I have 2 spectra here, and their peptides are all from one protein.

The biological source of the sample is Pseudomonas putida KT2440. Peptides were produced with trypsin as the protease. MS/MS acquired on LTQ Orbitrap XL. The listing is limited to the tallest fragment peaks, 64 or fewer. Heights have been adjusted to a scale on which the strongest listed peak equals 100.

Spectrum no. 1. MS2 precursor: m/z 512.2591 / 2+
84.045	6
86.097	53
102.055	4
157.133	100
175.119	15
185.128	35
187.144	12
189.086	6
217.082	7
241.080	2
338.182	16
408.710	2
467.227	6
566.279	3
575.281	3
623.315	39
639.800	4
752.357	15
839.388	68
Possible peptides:
  ALSEGVEYR (99%)
Interpreted peaks:
  175.119 y1
  338.182 y2
  467.227 y3
  623.315 y5
  752.357 y6
  839.388 y7
  185.128 b2
  157.133 a2
  189.086 SE-28 internal
  217.082 SE internal
  84.045 immonium E-18
  86.097 immonium L/I
  102.055 immonium E

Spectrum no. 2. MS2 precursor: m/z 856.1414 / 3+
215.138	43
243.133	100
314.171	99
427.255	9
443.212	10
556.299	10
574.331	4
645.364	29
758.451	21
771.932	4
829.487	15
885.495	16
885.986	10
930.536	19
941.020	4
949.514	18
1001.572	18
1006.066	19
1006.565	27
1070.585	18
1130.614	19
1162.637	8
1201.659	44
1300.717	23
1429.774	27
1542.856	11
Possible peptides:
  IEALELQNLLEVAEATAIAAEARK (99%)
Interpreted peaks:
  574.331 y5
  645.364 y6
  758.451 y7
  829.487 y8
  930.536 y9
  1001.572 y10
  1130.614 y11
  1201.659 y12
  1300.717 y13
  1429.774 y14
  1542.856 y15
  771.932 y15^2
  885.495 y17^2
  949.514 y18^2
  1006.066 y19^2
  1070.585 y20^2
  1162.637 y22^2
  243.133 b2
  314.171 b3
  427.255 b4
  556.299 b5
  941.020 y18-17^2
  1006.565 b9-18
  215.138 a2
  443.212 EALE internal

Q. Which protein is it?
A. Succinate dehydrogenase flavoprotein subunit (sdhA, Q88FA7).

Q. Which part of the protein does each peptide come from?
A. ALSEGVEYR (424-432), IEALELQNLLEVAEATAIAAEARK (513-536).

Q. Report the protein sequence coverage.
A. Residues covered: 33; residues in the protein: 590; coverage: 6%.